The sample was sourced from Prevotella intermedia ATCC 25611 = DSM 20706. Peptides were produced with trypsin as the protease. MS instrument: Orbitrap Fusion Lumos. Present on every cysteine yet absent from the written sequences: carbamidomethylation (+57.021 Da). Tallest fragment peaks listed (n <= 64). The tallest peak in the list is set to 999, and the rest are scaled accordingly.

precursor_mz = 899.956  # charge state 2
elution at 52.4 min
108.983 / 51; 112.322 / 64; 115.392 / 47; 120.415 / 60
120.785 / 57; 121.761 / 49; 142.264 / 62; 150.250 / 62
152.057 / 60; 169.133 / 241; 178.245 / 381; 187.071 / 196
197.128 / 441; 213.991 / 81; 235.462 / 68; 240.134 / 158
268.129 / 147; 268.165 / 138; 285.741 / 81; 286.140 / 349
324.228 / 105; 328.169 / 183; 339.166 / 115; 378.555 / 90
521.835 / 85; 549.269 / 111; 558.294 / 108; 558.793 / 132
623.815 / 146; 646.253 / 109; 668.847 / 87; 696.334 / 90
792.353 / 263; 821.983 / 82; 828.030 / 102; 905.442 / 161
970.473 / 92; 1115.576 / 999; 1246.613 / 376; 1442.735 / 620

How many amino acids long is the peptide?
17 residues.

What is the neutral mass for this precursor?
It comes to 1797.897 Da, via (m/z − 1.00728) × 2.

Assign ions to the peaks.
169.133 = int. PV-CO, 187.071 = b2, 197.128 = int. PV, 268.129 = b3-H2O, 268.165 = int. VAP, 286.140 = b3, 324.228 = int. PLL, 328.169 = int. PVM, 339.166 = b4-H2O, 549.269 = y5, 558.294 = y10++, 558.793 = y10++ iso1, 623.815 = y11++, 792.353 = y7, 905.442 = y8, 1115.576 = y10, 1246.613 = y11, 1442.735 = y13

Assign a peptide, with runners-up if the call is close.
EGVAPVMPLLNEMEAAK (99%)